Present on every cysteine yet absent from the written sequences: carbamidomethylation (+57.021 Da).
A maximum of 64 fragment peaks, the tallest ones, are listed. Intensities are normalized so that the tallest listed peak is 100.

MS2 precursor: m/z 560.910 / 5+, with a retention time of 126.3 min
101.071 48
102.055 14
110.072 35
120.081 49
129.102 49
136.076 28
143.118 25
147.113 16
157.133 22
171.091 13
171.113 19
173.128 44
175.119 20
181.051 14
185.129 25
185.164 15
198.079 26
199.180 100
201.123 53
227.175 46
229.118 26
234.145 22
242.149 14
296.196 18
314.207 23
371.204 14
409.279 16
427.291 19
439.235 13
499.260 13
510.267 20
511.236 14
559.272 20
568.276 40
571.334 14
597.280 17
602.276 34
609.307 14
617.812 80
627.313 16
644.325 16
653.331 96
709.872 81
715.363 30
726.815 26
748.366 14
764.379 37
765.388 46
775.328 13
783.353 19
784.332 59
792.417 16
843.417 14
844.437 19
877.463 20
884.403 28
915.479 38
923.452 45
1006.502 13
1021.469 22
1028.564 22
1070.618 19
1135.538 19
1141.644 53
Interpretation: IISLLSGKEEAIQLAVEELHQQHSK
Confidence: 0.99
Backbone bonds with an ion: 17 of 24; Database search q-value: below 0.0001; Species: Mus musculus; Precursor neutral mass: 2799.514 Da
What each peak is:
  147.113 y(1)
  234.145 y(2)
  371.204 y(3)
  499.260 y(4)
  627.313 y(5)
  764.379 y(6)
  877.463 y(7)
  439.235 y(7)++
  1006.502 y(8)
  1135.538 y(9)
  568.276 y(9)++
  617.812 y(10)++
  653.331 y(11)++
  709.872 y(12)++
  227.175 b(2)
  314.207 b(3)
  427.291 b(4)
  1070.618 b(10)
  1141.644 b(11)
  571.334 b(11)++
  129.102 y(1)-H2O
  609.307 y(5)-H2O
  559.272 y(9)-H2O++
  644.325 y(11)-H2O++
  765.388 y(13)-NH3++
  296.196 b(3)-H2O
  409.279 b(4)-H2O
  199.180 a(2)
  143.118 int(AV-CO)
  157.133 int(AI-CO)
  171.113 int(AV)
  173.128 int(IS-CO)
  185.129 int(AI)
  201.123 int(IS)
  229.118 int(VE)
  242.149 int(IQ)
  101.071 imm Q
  102.055 imm E
  110.072 imm H

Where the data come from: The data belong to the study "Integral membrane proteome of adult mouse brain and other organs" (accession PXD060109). Species sampled: Mus musculus. Sample conditions: genotype: wild type; material: intestine; extract: integral membrane fraction (carbonate-extracted); time: adult. Digest: trypsin.